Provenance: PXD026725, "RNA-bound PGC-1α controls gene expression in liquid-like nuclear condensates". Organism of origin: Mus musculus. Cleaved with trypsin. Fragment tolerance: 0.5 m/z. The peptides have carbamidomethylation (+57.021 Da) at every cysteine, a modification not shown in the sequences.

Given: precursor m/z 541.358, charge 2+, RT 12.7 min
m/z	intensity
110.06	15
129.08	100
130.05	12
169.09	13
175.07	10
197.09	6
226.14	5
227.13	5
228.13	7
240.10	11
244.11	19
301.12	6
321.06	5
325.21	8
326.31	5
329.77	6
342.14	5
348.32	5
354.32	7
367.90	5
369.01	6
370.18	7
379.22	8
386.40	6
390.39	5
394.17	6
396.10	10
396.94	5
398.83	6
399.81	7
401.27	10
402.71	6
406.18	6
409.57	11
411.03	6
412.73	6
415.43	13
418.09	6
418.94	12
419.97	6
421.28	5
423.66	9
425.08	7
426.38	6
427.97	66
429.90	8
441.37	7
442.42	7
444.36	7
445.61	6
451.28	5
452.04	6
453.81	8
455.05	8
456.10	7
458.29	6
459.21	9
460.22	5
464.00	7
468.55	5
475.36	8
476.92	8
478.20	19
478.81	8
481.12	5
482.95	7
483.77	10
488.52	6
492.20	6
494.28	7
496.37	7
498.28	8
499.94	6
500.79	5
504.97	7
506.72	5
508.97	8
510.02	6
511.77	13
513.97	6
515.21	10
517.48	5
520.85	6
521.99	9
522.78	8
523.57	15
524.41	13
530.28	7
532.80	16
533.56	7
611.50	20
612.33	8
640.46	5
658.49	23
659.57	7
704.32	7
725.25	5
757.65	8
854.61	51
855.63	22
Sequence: VKPVKASKPK
Conf.: almost certain, 99%
Could also be: none
Modified residues: none; Matched intensity: 35%; Bonds covered: 6 of 9; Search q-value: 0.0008
Explained peaks:
244.11 y2 +PK
459.21 y4 +SK
530.28 y5 +A
658.49 y6 +K
757.65 y7 +V
379.22 y7++
854.61 y8 +P
427.97 y8++
228.13 b2 +VK
325.21 b3 +P
129.08 y1-H2O
354.32 y3-H2O
441.37 y4-H2O
640.46 y6-H2O
659.57 y6 isotope
855.63 y8 isotope